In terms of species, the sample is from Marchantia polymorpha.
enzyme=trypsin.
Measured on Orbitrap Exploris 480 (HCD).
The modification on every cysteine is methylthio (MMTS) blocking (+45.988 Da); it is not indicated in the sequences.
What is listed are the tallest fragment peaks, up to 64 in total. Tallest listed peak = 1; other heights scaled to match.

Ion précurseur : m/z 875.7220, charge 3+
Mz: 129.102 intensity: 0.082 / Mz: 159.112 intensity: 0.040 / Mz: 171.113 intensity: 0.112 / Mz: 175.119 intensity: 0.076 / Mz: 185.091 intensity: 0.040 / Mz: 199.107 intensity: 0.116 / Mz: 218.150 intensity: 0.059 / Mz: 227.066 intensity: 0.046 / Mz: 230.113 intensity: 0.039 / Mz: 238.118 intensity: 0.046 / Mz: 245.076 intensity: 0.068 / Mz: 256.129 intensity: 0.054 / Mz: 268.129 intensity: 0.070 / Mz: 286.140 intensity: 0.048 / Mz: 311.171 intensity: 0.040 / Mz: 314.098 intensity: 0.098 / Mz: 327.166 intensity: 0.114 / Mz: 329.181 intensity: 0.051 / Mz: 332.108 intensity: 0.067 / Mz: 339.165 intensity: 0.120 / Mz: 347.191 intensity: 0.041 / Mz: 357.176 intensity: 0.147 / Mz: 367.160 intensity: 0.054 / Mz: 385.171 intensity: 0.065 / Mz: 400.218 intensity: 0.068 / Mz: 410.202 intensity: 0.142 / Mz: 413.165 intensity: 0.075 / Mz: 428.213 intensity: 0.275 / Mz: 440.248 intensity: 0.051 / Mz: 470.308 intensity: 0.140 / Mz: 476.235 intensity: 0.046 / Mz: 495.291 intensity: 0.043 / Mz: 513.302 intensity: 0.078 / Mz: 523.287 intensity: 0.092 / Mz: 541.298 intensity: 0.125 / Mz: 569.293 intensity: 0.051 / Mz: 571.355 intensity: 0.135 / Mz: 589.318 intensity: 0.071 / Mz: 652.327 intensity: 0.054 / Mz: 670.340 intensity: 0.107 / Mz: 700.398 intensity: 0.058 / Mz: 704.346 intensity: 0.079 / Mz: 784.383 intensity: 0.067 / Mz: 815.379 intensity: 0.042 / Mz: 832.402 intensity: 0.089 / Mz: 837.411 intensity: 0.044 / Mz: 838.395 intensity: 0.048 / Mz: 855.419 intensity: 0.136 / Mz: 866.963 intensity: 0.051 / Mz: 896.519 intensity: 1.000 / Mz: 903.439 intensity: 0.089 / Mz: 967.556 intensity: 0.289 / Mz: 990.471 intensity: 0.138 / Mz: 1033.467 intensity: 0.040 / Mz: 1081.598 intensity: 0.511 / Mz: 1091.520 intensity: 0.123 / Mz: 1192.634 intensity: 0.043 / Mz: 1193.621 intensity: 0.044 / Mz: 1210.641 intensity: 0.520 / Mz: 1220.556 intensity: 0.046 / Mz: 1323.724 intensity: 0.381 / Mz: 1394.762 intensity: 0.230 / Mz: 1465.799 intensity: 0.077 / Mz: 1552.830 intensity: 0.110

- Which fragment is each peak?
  {"y2": 218.150, "y3": 347.191, "y4": 476.235, "y5": 589.318, "y6": 704.346, "y7": 832.402, "y8": 903.439, "y9": 990.471, "y10": 1091.520, "y11": 1220.556, "y19++": 1033.467, "b2": 245.076, "b3": 332.108, "y1-H2O": 129.102, "y3-H2O": 329.181, "y7-NH3": 815.379, "b2-H2O": 227.066, "b3-H2O": 314.098, "b4-H2O": 413.165}

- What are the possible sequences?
  EDSVETSAKEEAEETSAQDLEEAK
Posterior probability: 99%
Runners-up: none
Looks chimeric with: TPSAALENAPVETPVVR/2 at m/z 875.97, with y1 175.119, b2 199.107, b3 286.140, b4 357.176, b5 428.213, y4 470.308, b6 541.298, y5 571.355, b7 670.340, y6 700.398, b8 784.383, b9 855.419, y8 896.519, y9 967.556, y10 1081.598, y11 1210.641, y12 1323.724, y13 1394.762, y14 1465.799, y15 1552.830